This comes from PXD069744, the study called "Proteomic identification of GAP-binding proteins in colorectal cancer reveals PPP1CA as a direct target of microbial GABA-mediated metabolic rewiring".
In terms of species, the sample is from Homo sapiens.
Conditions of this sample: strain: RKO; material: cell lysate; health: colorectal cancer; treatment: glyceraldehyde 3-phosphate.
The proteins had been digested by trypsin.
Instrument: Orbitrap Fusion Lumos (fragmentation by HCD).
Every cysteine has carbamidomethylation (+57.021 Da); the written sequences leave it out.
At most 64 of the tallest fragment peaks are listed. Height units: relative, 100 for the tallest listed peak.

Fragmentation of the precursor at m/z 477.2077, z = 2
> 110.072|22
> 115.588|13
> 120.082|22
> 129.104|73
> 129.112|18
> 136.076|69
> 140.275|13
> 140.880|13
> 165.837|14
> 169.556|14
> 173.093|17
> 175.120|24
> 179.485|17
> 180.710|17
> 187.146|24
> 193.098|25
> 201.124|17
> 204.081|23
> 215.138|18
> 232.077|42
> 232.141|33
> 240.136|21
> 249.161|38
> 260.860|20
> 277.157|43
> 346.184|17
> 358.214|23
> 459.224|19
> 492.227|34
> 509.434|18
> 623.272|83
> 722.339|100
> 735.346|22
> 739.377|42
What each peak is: 175.120 = y1, 204.081 = a2, 232.077 = b2, 232.141 = y2, 492.227 = y4, 623.272 = y5, 722.339 = y6
Possible peptides:
* ACVMMQ[Deamidated]GR [0.98]
Formula: C36H64N12O12S3
Calculated monoisotopic mass: 952.3929 Da
Precursor mass error: +8.3 ppm
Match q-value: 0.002
Stretches of unproven order: A1-C2, M5-Q6